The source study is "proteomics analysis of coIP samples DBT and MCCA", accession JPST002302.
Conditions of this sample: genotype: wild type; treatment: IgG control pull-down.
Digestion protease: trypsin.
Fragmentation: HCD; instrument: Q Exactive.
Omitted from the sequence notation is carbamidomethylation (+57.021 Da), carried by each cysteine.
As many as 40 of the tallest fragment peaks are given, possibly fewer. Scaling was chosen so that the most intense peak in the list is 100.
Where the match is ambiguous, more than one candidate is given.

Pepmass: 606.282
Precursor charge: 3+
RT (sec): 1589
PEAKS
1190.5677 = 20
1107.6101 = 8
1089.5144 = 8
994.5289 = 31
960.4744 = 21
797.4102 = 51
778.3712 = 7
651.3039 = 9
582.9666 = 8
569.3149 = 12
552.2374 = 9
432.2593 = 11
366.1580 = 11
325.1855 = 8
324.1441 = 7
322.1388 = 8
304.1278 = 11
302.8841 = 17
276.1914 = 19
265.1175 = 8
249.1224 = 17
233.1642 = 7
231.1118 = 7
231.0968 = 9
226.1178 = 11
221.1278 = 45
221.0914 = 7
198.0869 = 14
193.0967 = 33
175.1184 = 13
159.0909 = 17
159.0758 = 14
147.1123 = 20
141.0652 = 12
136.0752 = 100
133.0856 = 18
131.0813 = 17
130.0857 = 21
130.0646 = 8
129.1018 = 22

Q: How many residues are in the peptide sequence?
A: Residues: 15.

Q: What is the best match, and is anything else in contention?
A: ASGYTFTEYPMHWVK
Chance of being right: 0.99

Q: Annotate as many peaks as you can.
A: 129.1018 -> y1-H2O, 130.0857 -> y1-NH3, 131.0813 -> a2, 136.0752 -> immonium Y, 141.0652 -> b2-H2O, 147.1123 -> y1, 159.0758 -> b2, 159.0909 -> immonium W, 193.0967 -> int(GY-CO), 198.0869 -> b3-H2O, 221.0914 -> int(GY), 221.1278 -> int(TF-CO), 231.0968 -> int(TE), 231.1118 -> int(TF-H2O), 249.1224 -> int(TF), 265.1175 -> int(YT), 304.1278 -> int(GYT-H2O), 322.1388 -> int(GYT), 324.1441 -> int(HW), 366.1580 -> int(PMH), 432.2593 -> y3, 552.2374 -> int(PMHW), 569.3149 -> y4, 651.3039 -> int(PMHWV), 797.4102 -> y6, 960.4744 -> y7, 1089.5144 -> y8, 1190.5677 -> y9

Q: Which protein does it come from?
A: Immunoglobulin heavy variable 9-1 (Ighv9-1, A0A0B4J1P3), residues 43 to 57.

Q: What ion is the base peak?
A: m/z 136.0752 is identified as immonium Y, representing the immonium ion of tyrosine.

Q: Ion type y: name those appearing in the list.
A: y1, y3, y4, y6, y7, y8 and y9.

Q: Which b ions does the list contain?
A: b2.